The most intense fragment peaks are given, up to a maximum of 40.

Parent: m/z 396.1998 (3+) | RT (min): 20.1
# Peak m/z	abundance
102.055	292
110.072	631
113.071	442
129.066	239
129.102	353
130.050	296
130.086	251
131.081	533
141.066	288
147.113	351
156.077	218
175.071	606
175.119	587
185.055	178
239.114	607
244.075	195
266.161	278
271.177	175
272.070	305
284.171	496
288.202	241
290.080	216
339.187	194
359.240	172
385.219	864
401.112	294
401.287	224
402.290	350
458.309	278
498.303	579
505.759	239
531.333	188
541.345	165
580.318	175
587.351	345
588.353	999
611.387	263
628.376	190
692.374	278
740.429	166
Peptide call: GTQC[Carbamidomethyl]ELITHK, confident
Modifications: carbamidomethylation on C4 | Precursor mass error: -3.1 ppm | Explained intensity: 41%
Fragment annotation: 385.22 = y3, 110.07 = imm H, 498.30 = y4, 131.08 = a2, 284.17 = y2, 129.10 = y1-H2O, 147.11 = y1, 102.06 = imm E, 141.07 = b2-H2O, 266.16 = y2-H2O, 611.39 = y5, 130.09 = y1-NH3, 505.76 = y8-H2O²⁺, 740.43 = y6

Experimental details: The sample: organism: Arabidopsis thaliana; strain: Col-0; material: purified chloroplasts from rosette leaves; time: about 9 weeks after sowing; medium: potting mix, short day (10 h light); extract: PreOmics iST lysis, S-trap tryptic digest. The protein sample was treated with trypsin for digestion. These are HCD spectra acquired on Q Exactive HF.